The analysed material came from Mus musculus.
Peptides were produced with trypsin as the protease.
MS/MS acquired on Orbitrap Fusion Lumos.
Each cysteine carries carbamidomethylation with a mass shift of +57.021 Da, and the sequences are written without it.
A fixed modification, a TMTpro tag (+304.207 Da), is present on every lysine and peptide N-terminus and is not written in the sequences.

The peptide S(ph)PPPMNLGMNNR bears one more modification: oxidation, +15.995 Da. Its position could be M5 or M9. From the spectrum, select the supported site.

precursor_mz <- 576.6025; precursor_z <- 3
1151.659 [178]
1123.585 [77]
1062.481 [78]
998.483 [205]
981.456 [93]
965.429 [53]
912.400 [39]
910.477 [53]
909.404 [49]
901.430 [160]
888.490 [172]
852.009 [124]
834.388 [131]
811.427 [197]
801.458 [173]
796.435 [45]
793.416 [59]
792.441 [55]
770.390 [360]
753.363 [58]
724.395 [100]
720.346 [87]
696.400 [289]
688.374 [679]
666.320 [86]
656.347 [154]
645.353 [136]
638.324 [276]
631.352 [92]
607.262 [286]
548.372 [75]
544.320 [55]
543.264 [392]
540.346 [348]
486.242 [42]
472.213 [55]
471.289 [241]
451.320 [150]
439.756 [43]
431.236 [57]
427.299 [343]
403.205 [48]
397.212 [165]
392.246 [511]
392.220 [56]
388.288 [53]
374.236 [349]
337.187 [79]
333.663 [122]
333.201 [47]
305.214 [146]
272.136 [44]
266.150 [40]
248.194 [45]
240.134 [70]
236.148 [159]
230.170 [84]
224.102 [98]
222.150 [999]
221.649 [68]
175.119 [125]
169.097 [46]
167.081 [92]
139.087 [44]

Localization to M9 is in line with y5 at 607.262, y6 at 720.346 and y7 at 834.388; localization to M5 is not. Site: M9. Peptide: S(ph)PPPMNLGM(ox)NNR.

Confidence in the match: 0.99
Fragment annotation: 175.119 = y1 | 272.136 = y2-NH3 | 305.214 = tag ion | 403.205 = y3 | 471.289 = b2-H3PO4 | 472.213 = b1 | 486.242 = y4-CH4SO | 543.264 = y5-CH4SO | 607.262 = y5 | 638.324 = a3 | 656.347 = y6-CH4SO | 666.320 = b3 | 720.346 = y6 | 770.390 = y7-CH4SO | 796.435 = b5-H3PO4 | 834.388 = y7 | 901.430 = y8-CH4SO | 910.477 = b6-H3PO4 | 965.429 = y8 | 998.483 = y9-CH4SO | 1062.481 = y9